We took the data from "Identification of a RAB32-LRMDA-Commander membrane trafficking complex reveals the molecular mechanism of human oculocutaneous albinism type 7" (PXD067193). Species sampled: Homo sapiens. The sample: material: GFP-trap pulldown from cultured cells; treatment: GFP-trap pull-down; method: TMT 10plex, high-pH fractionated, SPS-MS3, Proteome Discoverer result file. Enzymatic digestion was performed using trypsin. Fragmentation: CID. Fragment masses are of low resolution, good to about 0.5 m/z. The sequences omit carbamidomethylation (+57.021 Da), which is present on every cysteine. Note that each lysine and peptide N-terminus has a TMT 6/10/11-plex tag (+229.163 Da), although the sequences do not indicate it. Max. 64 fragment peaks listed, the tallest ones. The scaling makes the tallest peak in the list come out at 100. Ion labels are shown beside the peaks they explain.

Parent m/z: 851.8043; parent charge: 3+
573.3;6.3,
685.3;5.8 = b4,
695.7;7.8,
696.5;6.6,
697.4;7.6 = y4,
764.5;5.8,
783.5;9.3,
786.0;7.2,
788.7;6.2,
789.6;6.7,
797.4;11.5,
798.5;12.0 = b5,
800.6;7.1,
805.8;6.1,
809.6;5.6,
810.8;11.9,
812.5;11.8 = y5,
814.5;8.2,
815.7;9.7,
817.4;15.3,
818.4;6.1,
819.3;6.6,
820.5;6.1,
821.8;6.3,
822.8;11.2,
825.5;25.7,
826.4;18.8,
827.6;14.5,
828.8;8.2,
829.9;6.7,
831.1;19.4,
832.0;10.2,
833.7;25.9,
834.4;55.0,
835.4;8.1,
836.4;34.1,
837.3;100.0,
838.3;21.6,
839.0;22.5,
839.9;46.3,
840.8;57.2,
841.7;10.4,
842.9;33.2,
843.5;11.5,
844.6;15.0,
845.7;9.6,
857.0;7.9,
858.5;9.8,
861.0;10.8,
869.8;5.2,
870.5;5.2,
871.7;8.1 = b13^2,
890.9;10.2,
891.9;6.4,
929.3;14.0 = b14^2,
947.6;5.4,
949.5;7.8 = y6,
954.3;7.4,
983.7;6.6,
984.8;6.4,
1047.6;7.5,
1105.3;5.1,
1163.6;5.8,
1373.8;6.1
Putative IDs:
  QDIVLTTYNILTHDYGTK, probability 0.90
Elemental formula: C110[13C]8H187N25[15N]2O35
Monoisotopic mass: 2552.3892 Da
Error: +0.7 ppm
Intensity explained: 7%
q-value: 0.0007
Protein's organism: Homo sapiens
Residues the ladder does not order: Q1-V4, T6-T12, Y15-K18